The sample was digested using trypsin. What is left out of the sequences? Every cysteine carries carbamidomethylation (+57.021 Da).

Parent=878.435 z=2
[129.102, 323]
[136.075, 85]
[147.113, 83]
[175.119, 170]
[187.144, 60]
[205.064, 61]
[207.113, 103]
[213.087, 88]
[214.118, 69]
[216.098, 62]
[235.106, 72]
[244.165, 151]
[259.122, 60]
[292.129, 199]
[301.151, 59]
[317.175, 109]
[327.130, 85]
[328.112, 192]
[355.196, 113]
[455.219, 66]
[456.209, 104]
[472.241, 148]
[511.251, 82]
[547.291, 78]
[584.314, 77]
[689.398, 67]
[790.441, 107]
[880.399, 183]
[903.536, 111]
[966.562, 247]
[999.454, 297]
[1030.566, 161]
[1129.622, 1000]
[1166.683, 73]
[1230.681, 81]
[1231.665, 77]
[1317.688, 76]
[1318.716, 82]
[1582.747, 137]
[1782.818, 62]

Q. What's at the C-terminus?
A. R, arginine.

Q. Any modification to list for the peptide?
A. Yes. What should be reported: oxidation on M4.

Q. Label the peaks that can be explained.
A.
y1 +R	175.12
y6	689.40
y7 +T	790.44
y8 +L	903.54
y10 +PE	1129.62
y11 +T	1230.68
y12 +S	1317.69
b2 +SF	235.11
b3 +G	292.13
a2	207.11
int. SVN	301.15

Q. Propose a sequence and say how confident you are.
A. SFGM[Oxidation]STPELTSVNLTR, 99%

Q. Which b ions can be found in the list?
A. b2 and b3.

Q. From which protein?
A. Peptidase_M16 domain-containing protein (A0A5K4FEC2), residues 83 to 98 (not unique: other genes encoding it, 1).